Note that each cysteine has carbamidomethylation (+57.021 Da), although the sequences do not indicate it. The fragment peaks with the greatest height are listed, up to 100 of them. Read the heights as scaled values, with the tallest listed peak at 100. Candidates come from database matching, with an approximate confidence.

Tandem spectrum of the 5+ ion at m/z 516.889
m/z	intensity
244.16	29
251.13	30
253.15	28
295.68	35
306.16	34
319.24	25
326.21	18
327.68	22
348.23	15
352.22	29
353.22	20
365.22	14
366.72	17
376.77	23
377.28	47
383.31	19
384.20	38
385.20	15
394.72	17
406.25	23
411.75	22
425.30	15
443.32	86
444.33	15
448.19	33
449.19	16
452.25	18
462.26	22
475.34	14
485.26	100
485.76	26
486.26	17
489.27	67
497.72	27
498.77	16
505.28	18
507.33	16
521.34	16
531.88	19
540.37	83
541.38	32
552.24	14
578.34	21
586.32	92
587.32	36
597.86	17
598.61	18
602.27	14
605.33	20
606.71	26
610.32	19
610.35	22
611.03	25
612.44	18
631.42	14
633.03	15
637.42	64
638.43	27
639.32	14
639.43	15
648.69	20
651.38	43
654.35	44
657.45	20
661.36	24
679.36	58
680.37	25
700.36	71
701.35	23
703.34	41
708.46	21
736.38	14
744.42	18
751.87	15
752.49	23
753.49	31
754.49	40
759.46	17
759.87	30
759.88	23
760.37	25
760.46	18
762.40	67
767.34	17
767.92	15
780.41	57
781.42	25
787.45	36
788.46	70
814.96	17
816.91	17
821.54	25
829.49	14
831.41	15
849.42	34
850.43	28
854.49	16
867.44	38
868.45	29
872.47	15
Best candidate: KDIIRQPS(ph)EEEIIKLAPPPKKA
Confidence: 0.90
Monoisotopic mass: 2579.4088 Da
Intensity explained: 19%
Bond coverage: 9 of 21
Order not shown by the fragments: K1-D2, I3-Q6, P7-E11, I13-K14, P19-A22
Fragment annotation: 244.16 (b2), 443.32 (y4), 444.33 (y4 M+1), 540.37 (y5), 541.38 (y5 M+1), 637.42 (y6), 638.43 (y6 M+1), 654.35 (b11-H3PO4²⁺), 703.34 (b11²⁺), 708.46 (y7), 754.49 (b6), 759.87 (b12²⁺), 821.54 (y8)

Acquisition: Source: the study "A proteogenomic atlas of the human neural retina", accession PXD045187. The sample derives from Homo sapiens. Sample conditions: material: neural retina; clinical group: healthy (no visual impairment). The digestion used chymotrypsin. Which instrument? timsTOF Pro 2. The fragment scans are low resolution (about ±0.5 m/z).